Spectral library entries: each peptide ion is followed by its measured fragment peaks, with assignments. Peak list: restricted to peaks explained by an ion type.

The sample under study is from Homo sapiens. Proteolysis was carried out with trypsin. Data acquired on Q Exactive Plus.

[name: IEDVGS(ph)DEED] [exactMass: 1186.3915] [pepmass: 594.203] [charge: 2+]
{134.04, 89.5} y1;
{215.14, 35.2} a2;
{243.13, 38.2} b2;
{245.08, 100.0} y2-H2O;
{358.16, 82.2} b3;
{429.23, 18.9} a4;
{457.23, 8.6} b4;
{585.21, 11.4} p-H2O²⁺;
{698.30, 22.1} b7-H3PO4;
{827.34, 23.1} b8-H3PO4
Certainty: 0.99

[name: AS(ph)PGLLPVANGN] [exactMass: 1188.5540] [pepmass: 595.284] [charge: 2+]
{133.06, 29.0} y1;
{173.06, 28.6} y2-NH3;
{190.08, 21.3} y2;
{268.16, 46.3} int PGL;
{287.10, 16.0} y3-NH3;
{295.14, 23.3} b4-H3PO4;
{304.12, 7.8} y3;
{358.13, 14.8} y4-NH3;
{375.16, 12.9} y4;
{382.21, 20.6} int PVAN;
{393.11, 8.6} b4;
{408.22, 71.8} b5-H3PO4;
{521.31, 100.0} b6-H3PO4;
{554.26, 46.7} y6-NH3;
{571.28, 61.2} y6;
{684.37, 8.2} y7;
{717.43, 29.2} b8-H3PO4
Certainty: 0.99

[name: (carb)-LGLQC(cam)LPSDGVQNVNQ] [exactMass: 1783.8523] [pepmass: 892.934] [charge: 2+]
{129.10, 25.8} a1;
{130.05, 11.7} y1-NH3;
{133.04, 7.0} imm C(cam);
{147.08, 25.4} y1;
{157.10, 26.7} b1;
{214.12, 82.0} b2;
{244.09, 46.0} y2-NH3;
{261.12, 76.7} y2;
{327.20, 100.0} b3;
{342.18, 10.2} y3-H2O;
{402.18, 12.6} int LQC(cam);
{455.26, 28.6} b4;
{598.27, 13.4} b5-NH3;
{615.29, 35.0} b5;
{1057.49, 47.7} y10
Certainty: 0.90